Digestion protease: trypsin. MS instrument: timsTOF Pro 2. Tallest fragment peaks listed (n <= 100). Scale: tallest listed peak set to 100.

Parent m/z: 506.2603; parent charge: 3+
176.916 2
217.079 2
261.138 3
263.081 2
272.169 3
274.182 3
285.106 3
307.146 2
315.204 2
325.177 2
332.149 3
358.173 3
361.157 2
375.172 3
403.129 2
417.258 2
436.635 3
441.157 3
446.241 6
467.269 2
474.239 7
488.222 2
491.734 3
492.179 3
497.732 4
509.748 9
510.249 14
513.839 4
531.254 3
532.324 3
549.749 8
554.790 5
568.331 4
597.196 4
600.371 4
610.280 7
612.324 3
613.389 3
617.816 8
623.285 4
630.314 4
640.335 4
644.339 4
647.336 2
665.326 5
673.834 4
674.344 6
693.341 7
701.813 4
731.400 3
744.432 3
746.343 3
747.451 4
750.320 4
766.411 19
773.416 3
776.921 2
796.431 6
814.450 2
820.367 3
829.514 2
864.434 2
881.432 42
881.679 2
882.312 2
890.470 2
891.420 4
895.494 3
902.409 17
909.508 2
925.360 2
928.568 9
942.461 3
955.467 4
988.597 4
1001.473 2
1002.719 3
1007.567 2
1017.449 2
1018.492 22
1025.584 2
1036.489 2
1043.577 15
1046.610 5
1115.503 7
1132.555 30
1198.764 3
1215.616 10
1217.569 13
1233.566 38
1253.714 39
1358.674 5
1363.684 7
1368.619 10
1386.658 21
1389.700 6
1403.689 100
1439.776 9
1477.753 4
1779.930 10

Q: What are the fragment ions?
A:
- 274.182: y2
- 766.411: y6
- 881.432: y7
- 1018.492: y8
- 509.748: y8++
- 1132.555: y9
- 1233.566: y10
- 673.834: y11++
- 1403.689: y12
- 1001.473: y8-NH3
- 1115.503: y9-NH3
- 665.326: y11-NH3++
- 1386.658: y12-NH3
- 693.341: y12-H2O++

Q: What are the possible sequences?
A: IGITNHDEYSLVR
P(correct): 99%
Could also be: none

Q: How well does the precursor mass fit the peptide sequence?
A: Referenced to the computed m/z of 506.2633, the error is -6.0 ppm.